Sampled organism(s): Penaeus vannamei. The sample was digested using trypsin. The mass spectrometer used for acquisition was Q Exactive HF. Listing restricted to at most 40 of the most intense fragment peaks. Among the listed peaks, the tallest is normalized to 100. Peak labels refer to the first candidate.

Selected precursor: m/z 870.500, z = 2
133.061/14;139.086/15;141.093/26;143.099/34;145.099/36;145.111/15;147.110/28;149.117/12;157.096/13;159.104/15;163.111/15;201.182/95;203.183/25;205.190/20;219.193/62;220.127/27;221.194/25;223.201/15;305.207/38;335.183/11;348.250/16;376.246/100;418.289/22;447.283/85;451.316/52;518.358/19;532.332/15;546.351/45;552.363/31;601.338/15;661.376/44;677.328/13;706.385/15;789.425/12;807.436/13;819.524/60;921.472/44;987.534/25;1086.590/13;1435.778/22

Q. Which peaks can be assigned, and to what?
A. {"348.250": "a_1", "376.246": "b_1", "447.283": "b_2", "451.316": "y_1", "518.358": "a_3", "546.351": "b_3", "552.363": "y_2", "706.385": "b_4", "789.425": "b_5-H2O", "807.436": "b_5", "819.524": "y_5", "921.472": "b_6"}

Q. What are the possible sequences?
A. {"[+304.2054]-AAVC[+57.0215]TNPGLTK[+304.2054]": 0.99}

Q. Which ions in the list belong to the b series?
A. b1, b2, b3, b4, b5 and b6.

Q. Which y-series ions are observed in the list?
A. y1, y2 and y5.

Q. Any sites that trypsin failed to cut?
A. Missed cleavages: none.